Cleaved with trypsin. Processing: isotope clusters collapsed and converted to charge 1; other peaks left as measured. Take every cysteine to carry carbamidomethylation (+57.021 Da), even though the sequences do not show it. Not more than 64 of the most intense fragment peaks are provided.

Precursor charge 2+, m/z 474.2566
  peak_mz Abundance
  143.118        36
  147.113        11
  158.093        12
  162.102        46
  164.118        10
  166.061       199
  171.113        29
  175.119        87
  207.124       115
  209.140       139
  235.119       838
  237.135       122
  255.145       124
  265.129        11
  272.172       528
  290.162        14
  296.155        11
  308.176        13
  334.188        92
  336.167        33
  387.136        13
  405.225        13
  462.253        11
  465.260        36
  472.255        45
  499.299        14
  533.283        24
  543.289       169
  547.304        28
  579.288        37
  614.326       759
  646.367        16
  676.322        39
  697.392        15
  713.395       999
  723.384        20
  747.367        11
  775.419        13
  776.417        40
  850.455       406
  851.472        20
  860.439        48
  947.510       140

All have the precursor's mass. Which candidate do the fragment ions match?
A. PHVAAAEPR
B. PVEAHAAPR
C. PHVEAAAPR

Answer: A
Count the b and y ions that match: 11 for A, 3 for B and 7 for C.

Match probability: 99%
Fragment matches:
143.118 → int. VA-CO
158.093 → y1-NH3
171.113 → int. VA
175.119 → y1
207.124 → a2
209.140 → int. HV-CO
235.119 → b2
237.135 → int. HV
255.145 → y2-NH3
272.172 → y2
334.188 → b3
405.225 → b4
472.255 → y4
543.289 → y5
547.304 → b6
614.326 → y6
713.395 → y7
850.455 → y8
947.510 → p